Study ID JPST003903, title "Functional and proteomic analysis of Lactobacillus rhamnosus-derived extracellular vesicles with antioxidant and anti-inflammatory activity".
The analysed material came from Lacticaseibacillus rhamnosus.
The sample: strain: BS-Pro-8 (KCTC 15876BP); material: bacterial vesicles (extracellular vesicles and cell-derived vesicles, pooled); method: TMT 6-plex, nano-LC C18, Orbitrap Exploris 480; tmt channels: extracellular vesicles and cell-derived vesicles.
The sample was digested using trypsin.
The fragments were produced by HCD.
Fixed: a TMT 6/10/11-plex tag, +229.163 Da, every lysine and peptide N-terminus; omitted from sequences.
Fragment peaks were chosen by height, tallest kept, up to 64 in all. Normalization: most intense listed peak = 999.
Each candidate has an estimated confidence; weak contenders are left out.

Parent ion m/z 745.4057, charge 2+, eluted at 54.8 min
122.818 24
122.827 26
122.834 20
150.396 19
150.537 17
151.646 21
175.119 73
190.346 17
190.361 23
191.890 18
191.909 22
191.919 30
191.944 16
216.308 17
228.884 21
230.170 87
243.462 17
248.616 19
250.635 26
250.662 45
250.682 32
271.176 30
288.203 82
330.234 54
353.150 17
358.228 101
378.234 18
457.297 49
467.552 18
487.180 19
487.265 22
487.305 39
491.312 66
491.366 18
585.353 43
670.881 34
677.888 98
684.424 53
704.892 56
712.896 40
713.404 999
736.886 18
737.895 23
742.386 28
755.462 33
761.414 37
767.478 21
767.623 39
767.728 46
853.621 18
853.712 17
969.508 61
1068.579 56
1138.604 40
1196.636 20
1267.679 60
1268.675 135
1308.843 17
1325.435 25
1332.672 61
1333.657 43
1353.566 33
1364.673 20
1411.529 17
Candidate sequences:
1. QVQVAGM[+15.9949]NELR, 0.99
Molecular formula: C59[13C]4H109N18[15N]O20S
Calculated monoisotopic mass: 1488.7922 Da
Matched intensity: 54%
Protein's organism: Lacticaseibacillus rhamnosus
Peak assignments:
713.40: prec-CH4SO++
358.23: b1
230.17: whole tag
288.20: y2
175.12: y1
969.51: y9-CH4SO
1068.58: y10-CH4SO
330.23: a1
684.42: b4
457.30: b2
585.35: b3
1138.60: b9-CH4SO
755.46: b5
271.18: y2-NH3
742.39: y7-CH4SO
736.89: prec-NH3++